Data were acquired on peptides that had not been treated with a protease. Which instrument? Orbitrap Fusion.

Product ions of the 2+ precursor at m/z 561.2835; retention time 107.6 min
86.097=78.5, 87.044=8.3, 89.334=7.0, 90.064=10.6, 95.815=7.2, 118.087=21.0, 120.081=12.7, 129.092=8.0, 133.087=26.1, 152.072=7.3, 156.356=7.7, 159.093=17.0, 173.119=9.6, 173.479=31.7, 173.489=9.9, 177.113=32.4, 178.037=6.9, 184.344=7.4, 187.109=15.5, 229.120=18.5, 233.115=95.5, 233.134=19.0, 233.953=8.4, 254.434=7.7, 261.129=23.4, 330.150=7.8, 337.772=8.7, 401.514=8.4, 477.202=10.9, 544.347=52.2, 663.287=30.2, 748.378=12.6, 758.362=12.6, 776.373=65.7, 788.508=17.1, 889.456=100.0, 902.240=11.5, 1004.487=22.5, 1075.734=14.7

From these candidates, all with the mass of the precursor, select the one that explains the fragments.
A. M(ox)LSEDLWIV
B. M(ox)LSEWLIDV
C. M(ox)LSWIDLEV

B
Totals of matched b and y ions: 4 for A, 8 for B and 3 for C.

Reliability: high, 99%
Interpreted peaks:
mz,ion
86.097,imm. L/I
118.087,y1
159.093,imm. W
229.120,internal ID
233.115,y2
233.134,a2
261.129,b2
330.150,b3-H2O
477.202,b4
663.287,b5
748.378,a6
758.362,b6-H2O
776.373,b6
889.456,b7
1004.487,b8